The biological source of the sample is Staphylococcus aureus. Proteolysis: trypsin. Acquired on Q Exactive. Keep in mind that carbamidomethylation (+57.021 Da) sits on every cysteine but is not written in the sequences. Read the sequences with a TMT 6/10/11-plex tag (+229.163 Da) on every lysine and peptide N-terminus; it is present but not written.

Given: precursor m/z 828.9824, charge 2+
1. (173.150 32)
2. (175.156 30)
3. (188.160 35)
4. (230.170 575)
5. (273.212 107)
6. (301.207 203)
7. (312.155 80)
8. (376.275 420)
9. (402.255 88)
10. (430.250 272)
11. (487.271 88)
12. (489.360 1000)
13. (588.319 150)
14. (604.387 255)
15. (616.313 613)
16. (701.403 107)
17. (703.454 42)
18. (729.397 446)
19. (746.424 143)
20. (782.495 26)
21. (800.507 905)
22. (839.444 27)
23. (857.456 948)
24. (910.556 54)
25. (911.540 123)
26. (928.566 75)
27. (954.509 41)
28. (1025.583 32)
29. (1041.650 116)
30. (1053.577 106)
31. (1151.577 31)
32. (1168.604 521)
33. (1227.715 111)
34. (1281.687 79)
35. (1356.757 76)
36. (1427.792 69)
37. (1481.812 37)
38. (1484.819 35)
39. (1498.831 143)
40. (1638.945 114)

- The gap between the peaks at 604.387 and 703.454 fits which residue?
  The gap comes to 99.067. The residue that fits is valine (V), residue mass 99.068.

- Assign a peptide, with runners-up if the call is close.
  1) AEGELQPVDIK - 99%

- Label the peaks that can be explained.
  m/z 376.28: y1
m/z 489.36: y2
m/z 604.39: y3
m/z 703.45: y4
m/z 800.51: y5
m/z 928.57: y6
m/z 1041.65: y7
m/z 1227.72: y9
m/z 1356.76: y10
m/z 301.21: b1
m/z 430.25: b2
m/z 487.27: b3
m/z 616.31: b4
m/z 729.40: b5
m/z 857.46: b6
m/z 954.51: b7
m/z 1053.58: b8
m/z 1168.60: b9
m/z 1281.69: b10
m/z 782.50: y5-18
m/z 910.56: y6-18
m/z 911.54: y6-17
m/z 839.44: b6-18
m/z 1151.58: b9-17
m/z 273.21: a1
m/z 402.26: a2
m/z 588.32: a4
m/z 701.40: a5
m/z 1025.58: a8
m/z 312.16: internal PVD
m/z 230.17: tag ion

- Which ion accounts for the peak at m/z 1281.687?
  m/z: 1281.687 | Ion: b10 | Description: the first 10 residues (AEGELQPVDI), charge 1+

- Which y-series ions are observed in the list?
  y1, y2, y3, y4, y5, y6, y7, y9 and y10.